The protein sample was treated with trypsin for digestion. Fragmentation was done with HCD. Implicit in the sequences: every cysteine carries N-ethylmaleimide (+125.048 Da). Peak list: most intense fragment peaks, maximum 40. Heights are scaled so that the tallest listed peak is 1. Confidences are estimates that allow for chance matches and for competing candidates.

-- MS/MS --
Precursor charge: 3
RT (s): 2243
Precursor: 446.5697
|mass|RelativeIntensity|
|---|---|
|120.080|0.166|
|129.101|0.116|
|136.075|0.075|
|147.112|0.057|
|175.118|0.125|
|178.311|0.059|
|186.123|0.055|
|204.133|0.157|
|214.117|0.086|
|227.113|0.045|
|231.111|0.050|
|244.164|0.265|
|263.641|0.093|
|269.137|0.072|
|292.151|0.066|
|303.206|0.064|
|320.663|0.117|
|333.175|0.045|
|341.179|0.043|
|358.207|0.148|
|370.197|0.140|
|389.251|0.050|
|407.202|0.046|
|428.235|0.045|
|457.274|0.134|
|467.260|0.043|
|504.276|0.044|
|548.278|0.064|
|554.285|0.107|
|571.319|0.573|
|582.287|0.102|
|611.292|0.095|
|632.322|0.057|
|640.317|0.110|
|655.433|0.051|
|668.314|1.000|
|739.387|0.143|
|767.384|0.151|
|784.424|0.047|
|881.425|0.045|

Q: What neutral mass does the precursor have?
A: 1336.687 Da, calculated as (m/z − 1.00728) × 3.

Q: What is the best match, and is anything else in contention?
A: SRYFGGVNVNPK [near certain]

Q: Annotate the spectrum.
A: [(120.080, "imm(F)"), (129.101, "y1-18"), (136.075, "imm(Y)"), (147.112, "y1"), (186.123, "internal-VN-28"), (214.117, "internal-VN"), (227.113, "b2-17"), (244.164, "y2"), (341.179, "y3-17"), (358.207, "y3"), (407.202, "b3"), (457.274, "y4"), (554.285, "y5-17"), (571.319, "y5"), (611.292, "b5"), (640.317, "a6"), (668.314, "b6"), (739.387, "a7"), (767.384, "b7"), (784.424, "y8"), (881.425, "b8")]

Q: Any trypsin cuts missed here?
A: 1 left uncut: after R2.

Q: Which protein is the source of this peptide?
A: Large ribosomal subunit protein bL27m (FGENESH: predicted gene_1.686, A0A0K3C8M2, Rhodotorula toruloides), residues 138 to 149.